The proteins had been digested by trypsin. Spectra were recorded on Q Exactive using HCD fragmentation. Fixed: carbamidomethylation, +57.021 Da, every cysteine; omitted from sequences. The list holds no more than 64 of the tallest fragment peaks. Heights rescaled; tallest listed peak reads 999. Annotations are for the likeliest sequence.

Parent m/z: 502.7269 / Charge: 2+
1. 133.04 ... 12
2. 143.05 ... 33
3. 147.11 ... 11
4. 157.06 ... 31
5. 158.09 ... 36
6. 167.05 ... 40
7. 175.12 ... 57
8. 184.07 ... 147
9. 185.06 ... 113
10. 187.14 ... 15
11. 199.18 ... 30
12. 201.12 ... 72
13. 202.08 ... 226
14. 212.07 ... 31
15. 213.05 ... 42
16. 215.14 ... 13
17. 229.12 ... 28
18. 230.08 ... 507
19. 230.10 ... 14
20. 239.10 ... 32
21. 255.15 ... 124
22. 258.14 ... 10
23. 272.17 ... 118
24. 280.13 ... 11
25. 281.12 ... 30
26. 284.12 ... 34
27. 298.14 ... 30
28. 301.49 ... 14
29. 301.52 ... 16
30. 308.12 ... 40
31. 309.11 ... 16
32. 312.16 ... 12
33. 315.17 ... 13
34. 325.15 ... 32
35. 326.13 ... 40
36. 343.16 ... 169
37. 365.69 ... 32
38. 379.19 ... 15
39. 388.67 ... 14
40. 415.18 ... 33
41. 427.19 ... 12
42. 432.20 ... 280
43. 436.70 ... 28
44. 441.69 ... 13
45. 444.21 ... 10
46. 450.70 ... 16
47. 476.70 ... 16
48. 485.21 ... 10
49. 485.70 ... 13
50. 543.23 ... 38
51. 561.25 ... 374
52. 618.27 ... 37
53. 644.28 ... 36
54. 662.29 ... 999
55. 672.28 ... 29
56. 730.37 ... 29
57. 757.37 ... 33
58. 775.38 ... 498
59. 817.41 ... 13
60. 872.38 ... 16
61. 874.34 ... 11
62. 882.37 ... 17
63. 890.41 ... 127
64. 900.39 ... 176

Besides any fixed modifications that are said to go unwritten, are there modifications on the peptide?
No, there is none to report.

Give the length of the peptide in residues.
Number of residues: 8.

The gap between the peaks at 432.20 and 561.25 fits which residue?
The distance between the peaks is 129.05, which fits the residue mass of glutamate (E), 129.04.

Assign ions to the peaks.
y5 at 662.29 | b2 at 230.08 | y6 at 775.38 | y4 at 561.25 | y3 at 432.20 | a2 at 202.08 | b3 at 343.16 | y7 at 890.41 | y2-NH3 at 255.15 | y2 at 272.17 | internal DL-CO at 201.12 | y1 at 175.12 | b2-NH3 at 213.05 | b3-NH3 at 326.13 | y4-H2O at 543.23 | y5-H2O at 644.28 | y1-NH3 at 158.09 | y6-H2O at 757.37 | y3-NH3 at 415.18 | b3-H2O at 325.15 | b2-H2O at 212.07 | y7-H2O^2 at 436.70 | internal DL at 229.12 | internal LT-CO at 187.14 | y6-H2O^2 at 379.19 | a3 at 315.17 | internal LT at 215.14 | imm C(cam) at 133.04 | b4-NH3 at 427.19 | b4 at 444.21

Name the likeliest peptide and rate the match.
NDLTECPR (99%)

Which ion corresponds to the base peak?
m/z 662.29 corresponds to y5, i.e. the last 5 residues (TECPR), charge 1+.

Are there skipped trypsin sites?
Zero.